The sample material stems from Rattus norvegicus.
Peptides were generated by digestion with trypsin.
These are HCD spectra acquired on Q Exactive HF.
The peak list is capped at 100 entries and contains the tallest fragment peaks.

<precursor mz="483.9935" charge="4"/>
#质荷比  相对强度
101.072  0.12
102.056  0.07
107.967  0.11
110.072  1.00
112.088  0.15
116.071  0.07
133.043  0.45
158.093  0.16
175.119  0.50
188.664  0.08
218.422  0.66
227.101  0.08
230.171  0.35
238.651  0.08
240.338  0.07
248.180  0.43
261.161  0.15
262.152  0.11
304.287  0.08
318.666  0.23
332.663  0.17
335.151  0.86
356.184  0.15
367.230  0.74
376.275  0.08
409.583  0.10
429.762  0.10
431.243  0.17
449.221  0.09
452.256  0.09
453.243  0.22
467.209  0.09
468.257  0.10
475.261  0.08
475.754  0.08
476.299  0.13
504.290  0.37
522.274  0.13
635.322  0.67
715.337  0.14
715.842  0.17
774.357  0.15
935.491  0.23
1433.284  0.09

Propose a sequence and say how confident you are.
[+229.1629]-HHC[+57.0215]PELRPVQDC[+57.0215]R - 99%

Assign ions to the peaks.
101.072 -> immonium Q; 102.056 -> immonium E; 110.072 -> immonium H; 112.088 -> immonium R-NH3; 133.043 -> immonium C(cam); 158.093 -> y1-NH3; 175.119 -> y1; 227.101 -> internal-PE; 230.171 -> whole tag; 332.663 -> b3 2+; 335.151 -> y2; 367.230 -> b1; 476.299 -> a2; 504.290 -> b2; 522.274 -> y8 2+; 635.322 -> y10 2+; 715.337 -> y11 2+; 715.842 -> y11 2+ isotope; 774.357 -> y6